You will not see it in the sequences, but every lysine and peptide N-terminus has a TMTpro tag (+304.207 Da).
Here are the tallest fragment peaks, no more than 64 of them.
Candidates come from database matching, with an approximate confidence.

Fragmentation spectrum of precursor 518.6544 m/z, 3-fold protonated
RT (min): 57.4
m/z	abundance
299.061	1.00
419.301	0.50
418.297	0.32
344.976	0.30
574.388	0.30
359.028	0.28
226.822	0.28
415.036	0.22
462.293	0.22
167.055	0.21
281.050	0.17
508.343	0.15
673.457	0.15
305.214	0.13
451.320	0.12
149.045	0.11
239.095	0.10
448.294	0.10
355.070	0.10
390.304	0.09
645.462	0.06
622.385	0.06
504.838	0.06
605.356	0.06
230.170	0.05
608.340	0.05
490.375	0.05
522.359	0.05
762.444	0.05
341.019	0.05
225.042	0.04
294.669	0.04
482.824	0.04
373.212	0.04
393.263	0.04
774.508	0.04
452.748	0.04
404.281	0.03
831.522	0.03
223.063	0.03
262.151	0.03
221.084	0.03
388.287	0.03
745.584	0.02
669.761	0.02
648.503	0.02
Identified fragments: 451.32 -> y1 +K, 508.34 -> y2 +G, 622.39 -> y3 +N, 418.30 -> b1 +L, 574.39 -> b3 +VG, 673.46 -> b4 +V, 774.51 -> b5 +T, 831.52 -> b6 +G, 605.36 -> y3-NH3, 762.44 -> y5-H2O, 390.30 -> a1, 645.46 -> a4, 305.21 -> cleaved tag
Peptide candidates:
  LVGVTGTNGK - 0.99
PTMs: only the fixed ones | Molecular formula: C56[13C]14H122N14[15N]4O20 | Theoretical neutral mass: 1552.9434 Da | Error: -1.3 ppm | Explained intensity: 26% | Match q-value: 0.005 | Precursor neutral mass: 1552.941 Da

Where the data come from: For digestion, trypsin was used. Which instrument? Orbitrap Fusion Lumos.